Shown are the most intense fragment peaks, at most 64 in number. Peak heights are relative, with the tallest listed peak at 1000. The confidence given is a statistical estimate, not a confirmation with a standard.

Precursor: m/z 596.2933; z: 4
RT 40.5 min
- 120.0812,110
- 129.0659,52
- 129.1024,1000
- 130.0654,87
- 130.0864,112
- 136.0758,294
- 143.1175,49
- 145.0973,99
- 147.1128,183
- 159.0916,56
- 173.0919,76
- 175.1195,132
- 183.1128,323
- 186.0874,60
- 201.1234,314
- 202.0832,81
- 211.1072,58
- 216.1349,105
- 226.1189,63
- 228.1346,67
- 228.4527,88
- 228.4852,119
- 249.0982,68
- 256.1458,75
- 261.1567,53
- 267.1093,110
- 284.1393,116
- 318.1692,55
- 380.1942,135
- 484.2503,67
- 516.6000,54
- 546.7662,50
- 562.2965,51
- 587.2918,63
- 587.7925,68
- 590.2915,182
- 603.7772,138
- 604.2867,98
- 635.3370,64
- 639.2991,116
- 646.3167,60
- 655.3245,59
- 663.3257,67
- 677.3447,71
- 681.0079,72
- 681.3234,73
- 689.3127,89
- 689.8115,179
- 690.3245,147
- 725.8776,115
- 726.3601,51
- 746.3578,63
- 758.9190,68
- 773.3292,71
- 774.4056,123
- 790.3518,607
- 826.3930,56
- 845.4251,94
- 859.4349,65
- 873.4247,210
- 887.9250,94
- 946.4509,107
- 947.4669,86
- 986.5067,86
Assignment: EVLEHPWITANSSKPSNCQNK - secure
PTMs: none | Precursor mass error: +0.3 ppm | Share of listed intensity explained: 50% | Organism: Homo sapiens | Observed mass: 2381.144 Da
Peaks accounted for: 129.10 -> y1-H2O; 130.09 -> y1-NH3; 147.11 -> y1; 159.09 -> imm W; 201.12 -> a2; 211.11 -> b2-H2O; 261.16 -> y2; 380.19 -> int LEH; 546.77 -> y10^2; 590.29 -> b5-H2O; 603.78 -> y11^2; 639.30 -> y12^2; 689.81 -> y13^2; 746.36 -> y14^2; 773.33 -> y7-NH3; 790.35 -> y7; 845.43 -> b15^2; 873.42 -> b7-H2O; 887.93 -> y16^2; 947.47 -> y17-H2O^2; 986.51 -> b8-H2O

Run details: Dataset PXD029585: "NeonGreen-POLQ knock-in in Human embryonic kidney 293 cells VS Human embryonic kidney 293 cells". The sample was prepared from Homo sapiens. Sample details: strain: HEK-293T; material: nuclear extract; extract: mNeonGreen-Trap immunoprecipitation. Cleaved with trypsin. How were the spectra acquired? On Orbitrap Exploris 480, using HCD.